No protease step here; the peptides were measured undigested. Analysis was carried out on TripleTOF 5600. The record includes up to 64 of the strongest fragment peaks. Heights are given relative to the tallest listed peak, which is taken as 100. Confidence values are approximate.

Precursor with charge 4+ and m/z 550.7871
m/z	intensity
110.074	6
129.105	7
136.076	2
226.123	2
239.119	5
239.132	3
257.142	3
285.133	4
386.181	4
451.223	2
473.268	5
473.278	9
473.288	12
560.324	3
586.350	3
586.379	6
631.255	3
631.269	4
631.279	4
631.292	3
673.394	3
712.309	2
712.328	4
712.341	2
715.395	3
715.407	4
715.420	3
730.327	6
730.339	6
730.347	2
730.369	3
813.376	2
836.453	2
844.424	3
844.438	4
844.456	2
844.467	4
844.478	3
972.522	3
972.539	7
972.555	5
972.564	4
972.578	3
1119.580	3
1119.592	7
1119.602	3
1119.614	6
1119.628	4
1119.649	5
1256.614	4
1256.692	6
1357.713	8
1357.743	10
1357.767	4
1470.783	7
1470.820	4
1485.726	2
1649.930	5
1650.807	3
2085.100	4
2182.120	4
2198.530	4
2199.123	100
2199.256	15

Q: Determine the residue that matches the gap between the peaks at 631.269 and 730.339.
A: The two peaks differ by 99.070; this matches valine (V), residue mass 99.068.

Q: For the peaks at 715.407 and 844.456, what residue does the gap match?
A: The gap comes to 129.049. The residue that fits is glutamate (E), residue mass 129.043.

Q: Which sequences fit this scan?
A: DGNKESVITHFKEEIGRLQ, 0.99

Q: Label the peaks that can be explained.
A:
473.288 → y4
1357.713 → y11
1119.614 → y9
1256.692 → y10
730.339 → b7
110.074 → imm(H)
972.555 → y8
631.269 → b6
1470.820 → y12
712.328 → b7-H2O
715.407 → y6
2085.100 → y18
1485.726 → b13
844.456 → y7